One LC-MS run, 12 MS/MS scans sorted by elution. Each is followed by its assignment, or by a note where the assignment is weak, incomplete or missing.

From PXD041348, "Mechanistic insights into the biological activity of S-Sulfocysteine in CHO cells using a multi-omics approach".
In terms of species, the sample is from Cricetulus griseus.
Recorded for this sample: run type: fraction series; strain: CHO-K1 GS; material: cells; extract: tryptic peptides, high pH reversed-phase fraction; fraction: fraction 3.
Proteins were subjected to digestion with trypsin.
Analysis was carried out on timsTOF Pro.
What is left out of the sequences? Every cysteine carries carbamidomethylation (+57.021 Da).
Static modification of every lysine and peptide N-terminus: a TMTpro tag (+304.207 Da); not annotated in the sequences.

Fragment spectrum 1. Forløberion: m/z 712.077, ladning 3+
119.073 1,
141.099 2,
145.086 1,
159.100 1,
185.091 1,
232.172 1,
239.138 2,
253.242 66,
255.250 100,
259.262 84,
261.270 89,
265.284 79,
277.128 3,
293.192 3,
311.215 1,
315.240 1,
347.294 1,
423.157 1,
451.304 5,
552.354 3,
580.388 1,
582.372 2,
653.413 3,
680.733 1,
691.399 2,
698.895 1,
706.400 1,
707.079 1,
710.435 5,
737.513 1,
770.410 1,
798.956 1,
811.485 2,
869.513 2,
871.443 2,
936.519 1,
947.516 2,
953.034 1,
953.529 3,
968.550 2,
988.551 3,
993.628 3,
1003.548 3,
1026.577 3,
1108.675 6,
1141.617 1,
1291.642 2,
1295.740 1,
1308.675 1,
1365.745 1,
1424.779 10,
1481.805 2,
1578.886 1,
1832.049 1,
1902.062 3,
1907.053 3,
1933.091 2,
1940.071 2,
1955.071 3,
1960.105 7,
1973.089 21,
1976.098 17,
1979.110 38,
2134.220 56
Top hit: KQQDGGTTGTTK
Confidence in the match: good, 90%
Other candidates: none
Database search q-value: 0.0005
Fragment ions: {"653.41": "y3", "706.40": "prec-NH3+++", "710.44": "y4", "737.51": "b1", "811.49": "y5", "993.63": "b3", "1026.58": "y8", "1108.68": "b4", "1141.62": "y9", "1424.78": "b8", "1481.81": "b9", "2134.22": "prec"}

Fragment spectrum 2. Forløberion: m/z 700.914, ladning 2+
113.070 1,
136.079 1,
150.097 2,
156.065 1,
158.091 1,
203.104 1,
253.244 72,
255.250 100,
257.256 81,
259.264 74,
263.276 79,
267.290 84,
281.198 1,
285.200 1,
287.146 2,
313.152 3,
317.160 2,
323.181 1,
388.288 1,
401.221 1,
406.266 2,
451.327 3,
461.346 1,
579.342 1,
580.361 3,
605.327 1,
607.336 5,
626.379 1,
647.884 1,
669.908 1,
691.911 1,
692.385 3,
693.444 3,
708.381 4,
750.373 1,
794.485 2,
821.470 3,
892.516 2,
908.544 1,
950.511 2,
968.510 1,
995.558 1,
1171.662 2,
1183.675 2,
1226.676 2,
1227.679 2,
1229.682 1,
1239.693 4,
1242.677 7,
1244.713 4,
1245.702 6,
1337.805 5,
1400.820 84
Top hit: TSNTLEK
Confidence in the match: good, 90%
Other candidates: none
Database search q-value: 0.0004
Fragment ions: {"406.27": "b1", "451.33": "y1", "579.34": "a3", "580.36": "y2", "607.34": "b3", "691.91": "prec-H2O++", "693.44": "y3", "708.38": "b4", "794.49": "y4", "821.47": "b5", "908.54": "y5", "950.51": "b6", "995.56": "y6", "1400.82": "prec"}

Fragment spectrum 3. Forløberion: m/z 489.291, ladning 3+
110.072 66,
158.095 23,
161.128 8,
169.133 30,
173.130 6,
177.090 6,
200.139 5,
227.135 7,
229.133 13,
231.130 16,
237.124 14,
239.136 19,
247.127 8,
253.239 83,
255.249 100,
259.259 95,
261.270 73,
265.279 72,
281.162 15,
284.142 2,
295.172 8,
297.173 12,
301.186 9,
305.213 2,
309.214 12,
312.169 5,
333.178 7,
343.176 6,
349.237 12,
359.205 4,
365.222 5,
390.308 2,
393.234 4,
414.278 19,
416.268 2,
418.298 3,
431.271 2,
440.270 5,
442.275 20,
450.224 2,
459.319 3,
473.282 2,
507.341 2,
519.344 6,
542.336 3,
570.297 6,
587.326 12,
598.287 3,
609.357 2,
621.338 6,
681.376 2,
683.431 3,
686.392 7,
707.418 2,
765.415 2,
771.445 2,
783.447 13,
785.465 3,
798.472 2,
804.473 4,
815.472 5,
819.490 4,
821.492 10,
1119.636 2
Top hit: HQLPVNINAR
Confidence in the match: firm, 99%
Other candidates: none
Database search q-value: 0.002
Fragment ions: {"110.07": "immonium H", "158.10": "y1-NH3", "229.13": "y2-NH3", "305.21": "tag ion", "343.18": "y3-NH3", "414.28": "a1", "431.27": "b5-H2O++", "440.27": "b5++", "442.28": "b1", "473.28": "y4", "542.34": "a2", "570.30": "y5-NH3", "587.33": "y5", "686.39": "y6", "783.45": "y7"}

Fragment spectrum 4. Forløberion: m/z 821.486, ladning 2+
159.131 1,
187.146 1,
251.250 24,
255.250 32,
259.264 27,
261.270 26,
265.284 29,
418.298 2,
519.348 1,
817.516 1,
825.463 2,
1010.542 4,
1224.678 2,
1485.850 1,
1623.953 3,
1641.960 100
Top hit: ITIGQGSTEK
Confidence in the match: good, 90%
Other candidates: none
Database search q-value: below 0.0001
Fragment ions: {"418.30": "b1", "519.35": "b2", "817.52": "b5", "825.46": "y5", "1010.54": "y7", "1224.68": "y9", "1641.96": "prec"}

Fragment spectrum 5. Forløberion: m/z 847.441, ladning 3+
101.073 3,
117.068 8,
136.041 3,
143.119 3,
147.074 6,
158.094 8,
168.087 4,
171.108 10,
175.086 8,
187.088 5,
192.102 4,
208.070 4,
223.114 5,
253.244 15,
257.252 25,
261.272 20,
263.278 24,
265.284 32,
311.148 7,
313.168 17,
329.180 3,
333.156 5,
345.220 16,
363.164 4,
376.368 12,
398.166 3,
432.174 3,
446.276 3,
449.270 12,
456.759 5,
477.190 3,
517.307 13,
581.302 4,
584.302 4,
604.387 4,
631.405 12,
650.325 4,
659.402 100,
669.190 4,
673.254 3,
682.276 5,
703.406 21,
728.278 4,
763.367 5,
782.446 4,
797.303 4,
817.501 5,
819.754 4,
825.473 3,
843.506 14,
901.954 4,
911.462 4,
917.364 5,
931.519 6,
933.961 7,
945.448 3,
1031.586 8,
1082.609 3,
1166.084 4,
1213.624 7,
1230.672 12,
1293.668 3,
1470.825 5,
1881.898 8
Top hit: SGPLPSSSGSSSSSSQLSVATLGR
Confidence in the match: good, 90%
Other candidates: none
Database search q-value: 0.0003
Fragment ions: {"158.09": "y1-NH3", "329.18": "int SQL", "345.22": "y3", "446.28": "y4", "449.27": "b2", "517.31": "y5", "631.41": "a4", "659.40": "b4", "703.41": "y7", "825.47": "b6-H2O", "843.51": "b6", "1031.59": "y10", "1881.90": "y20"}

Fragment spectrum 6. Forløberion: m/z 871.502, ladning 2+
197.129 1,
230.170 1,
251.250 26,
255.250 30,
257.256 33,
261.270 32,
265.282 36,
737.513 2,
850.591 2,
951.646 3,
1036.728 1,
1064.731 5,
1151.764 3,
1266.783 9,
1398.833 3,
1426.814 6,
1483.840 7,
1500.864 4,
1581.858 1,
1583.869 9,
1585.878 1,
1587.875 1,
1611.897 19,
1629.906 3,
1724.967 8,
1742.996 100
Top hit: KITISNCGQL
Confidence in the match: good, 90%
Other candidates: none
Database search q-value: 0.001
Fragment ions: {"737.51": "b1", "850.59": "b2", "951.65": "b3", "1036.73": "a4", "1064.73": "b4", "1151.76": "b5"}

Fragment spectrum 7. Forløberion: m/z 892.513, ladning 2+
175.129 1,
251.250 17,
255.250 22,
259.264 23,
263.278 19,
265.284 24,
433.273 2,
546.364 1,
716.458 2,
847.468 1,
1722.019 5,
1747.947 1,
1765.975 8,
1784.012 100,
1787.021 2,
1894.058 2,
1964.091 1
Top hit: QLWDTANTVK
Confidence in the match: good, 90%
Other candidates: none
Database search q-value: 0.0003
Fragment ions: {"433.27": "b1", "546.36": "b2", "847.47": "b4", "1784.01": "prec"}

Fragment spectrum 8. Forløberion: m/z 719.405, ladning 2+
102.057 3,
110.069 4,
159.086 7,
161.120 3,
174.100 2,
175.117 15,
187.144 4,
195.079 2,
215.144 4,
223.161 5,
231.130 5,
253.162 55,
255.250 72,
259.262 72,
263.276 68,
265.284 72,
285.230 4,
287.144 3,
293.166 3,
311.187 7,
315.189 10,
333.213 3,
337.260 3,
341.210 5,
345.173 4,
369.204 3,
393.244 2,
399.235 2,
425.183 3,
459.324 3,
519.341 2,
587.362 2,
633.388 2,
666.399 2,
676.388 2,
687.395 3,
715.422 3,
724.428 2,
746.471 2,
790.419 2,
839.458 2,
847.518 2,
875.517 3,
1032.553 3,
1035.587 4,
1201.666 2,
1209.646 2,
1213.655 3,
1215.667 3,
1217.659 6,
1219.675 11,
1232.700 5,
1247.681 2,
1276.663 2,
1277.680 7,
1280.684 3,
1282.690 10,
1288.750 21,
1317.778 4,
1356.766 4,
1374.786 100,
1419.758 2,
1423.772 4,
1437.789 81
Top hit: TLELLTQCR
Confidence in the match: good, 90%
Other candidates: none
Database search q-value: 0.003
Fragment ions: {"175.12": "y1", "519.34": "b2", "790.42": "y6", "1032.55": "y8"}

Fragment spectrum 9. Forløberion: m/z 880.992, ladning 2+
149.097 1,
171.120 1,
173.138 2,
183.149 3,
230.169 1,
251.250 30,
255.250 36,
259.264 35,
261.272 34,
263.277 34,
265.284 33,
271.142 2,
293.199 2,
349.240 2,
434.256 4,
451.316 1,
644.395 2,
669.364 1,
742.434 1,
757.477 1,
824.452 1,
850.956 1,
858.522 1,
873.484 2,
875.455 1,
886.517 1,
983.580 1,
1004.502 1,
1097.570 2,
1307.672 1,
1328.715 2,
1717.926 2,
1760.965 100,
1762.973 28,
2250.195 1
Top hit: EPLLECYTK
Confidence in the match: good, 90%
Other candidates: none
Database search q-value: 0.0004
Fragment ions: {"434.26": "b1", "451.32": "y1", "644.40": "b3", "757.48": "b4", "858.52": "a5", "875.46": "y4", "886.52": "b5", "1004.50": "y5", "1760.97": "prec"}

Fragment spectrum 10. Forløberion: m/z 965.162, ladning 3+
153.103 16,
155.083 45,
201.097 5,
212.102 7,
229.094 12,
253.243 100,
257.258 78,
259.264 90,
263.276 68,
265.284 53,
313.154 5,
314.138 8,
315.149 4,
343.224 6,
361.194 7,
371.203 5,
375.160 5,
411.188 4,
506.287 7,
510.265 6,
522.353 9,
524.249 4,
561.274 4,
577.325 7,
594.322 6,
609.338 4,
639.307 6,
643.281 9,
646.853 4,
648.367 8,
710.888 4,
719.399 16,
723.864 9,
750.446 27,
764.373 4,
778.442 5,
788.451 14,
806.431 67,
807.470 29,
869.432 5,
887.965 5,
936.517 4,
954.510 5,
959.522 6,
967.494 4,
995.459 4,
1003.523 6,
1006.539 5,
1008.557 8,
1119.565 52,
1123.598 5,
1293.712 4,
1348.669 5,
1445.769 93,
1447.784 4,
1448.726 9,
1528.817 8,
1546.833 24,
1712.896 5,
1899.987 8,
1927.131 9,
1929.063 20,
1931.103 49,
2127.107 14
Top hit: GSGAAASPTDPMTPGGLGGAEGPMAK
Confidence in the match: good, 90%
Other candidates: none
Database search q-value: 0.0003
Fragment ions: {"212.10": "int PGG", "411.19": "int PTDP", "506.29": "b3", "522.35": "y2", "577.33": "b4", "609.34": "y10-NH3++", "648.37": "b5", "719.40": "b6", "750.45": "y4", "806.43": "b7", "807.47": "y5", "887.97": "y16++", "936.52": "y6", "1119.57": "b10", "1445.77": "y13", "1448.73": "b13", "1528.82": "y14-H2O", "1546.83": "y14"}

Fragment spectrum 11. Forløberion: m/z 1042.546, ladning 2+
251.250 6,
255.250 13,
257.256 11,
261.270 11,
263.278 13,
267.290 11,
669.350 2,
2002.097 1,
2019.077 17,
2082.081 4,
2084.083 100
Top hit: NYSPYDM[Oxidation]LESIK
Confidence in the match: tentative, 60%
Other candidates: none
Fragment ions: {"669.35": "b3", "2084.08": "prec"}

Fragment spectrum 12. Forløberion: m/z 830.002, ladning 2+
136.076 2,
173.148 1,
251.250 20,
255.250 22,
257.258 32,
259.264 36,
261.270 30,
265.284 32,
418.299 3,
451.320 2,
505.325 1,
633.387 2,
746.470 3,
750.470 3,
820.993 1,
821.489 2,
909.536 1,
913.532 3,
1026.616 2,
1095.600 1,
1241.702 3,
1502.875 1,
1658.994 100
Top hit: ISQLYGELK
Confidence in the match: good, 90%
Other candidates: none
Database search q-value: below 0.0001
Fragment ions: {"136.08": "immonium Y", "418.30": "b1", "451.32": "y1", "505.33": "b2", "633.39": "b3", "746.47": "b4", "750.47": "y4", "820.99": "prec-H2O++", "821.49": "prec-NH3++", "909.54": "b5", "913.53": "y5", "1026.62": "y6", "1095.60": "b7", "1241.70": "y8", "1658.99": "prec"}